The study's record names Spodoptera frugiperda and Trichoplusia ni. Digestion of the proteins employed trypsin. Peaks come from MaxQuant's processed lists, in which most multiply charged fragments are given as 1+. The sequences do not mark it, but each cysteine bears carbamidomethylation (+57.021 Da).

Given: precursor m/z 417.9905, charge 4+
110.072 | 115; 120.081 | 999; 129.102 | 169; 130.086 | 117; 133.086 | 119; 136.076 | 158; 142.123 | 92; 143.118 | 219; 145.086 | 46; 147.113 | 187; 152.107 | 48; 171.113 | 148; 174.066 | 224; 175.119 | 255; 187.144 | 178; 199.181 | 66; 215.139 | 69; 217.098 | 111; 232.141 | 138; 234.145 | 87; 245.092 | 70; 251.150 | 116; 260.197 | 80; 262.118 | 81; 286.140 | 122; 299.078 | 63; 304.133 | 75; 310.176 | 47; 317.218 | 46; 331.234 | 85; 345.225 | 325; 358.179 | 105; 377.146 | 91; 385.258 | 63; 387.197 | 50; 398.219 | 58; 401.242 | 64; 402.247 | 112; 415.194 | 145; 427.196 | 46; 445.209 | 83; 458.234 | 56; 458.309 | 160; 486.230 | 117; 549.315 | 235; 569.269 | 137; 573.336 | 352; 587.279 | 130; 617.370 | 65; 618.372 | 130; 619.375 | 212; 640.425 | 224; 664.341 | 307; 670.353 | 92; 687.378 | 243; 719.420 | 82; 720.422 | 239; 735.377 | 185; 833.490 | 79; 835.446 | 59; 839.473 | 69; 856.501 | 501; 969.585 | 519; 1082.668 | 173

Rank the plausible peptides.
1. REEATLISEVRPLR - confident

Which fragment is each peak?
y(1)	175.119
y(3)	385.258
a(3)	387.197
b(7)-H2O^2+	398.219
b(3)	415.194
a(4)	458.234
b(4)	486.230
b(5)-H2O	569.269
b(5)	587.279
y(5)	640.425
y(7)-NH3	839.473
y(7)	856.501
y(8)	969.585
y(9)	1082.668

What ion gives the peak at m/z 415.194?
mz=415.194; ion=b(3); description=the first 3 residues (REE), charge 1+

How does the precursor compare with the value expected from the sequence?
Theoretical m/z 417.9902; mass error +0.6 ppm.

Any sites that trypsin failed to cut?
Yes, 1: after R1.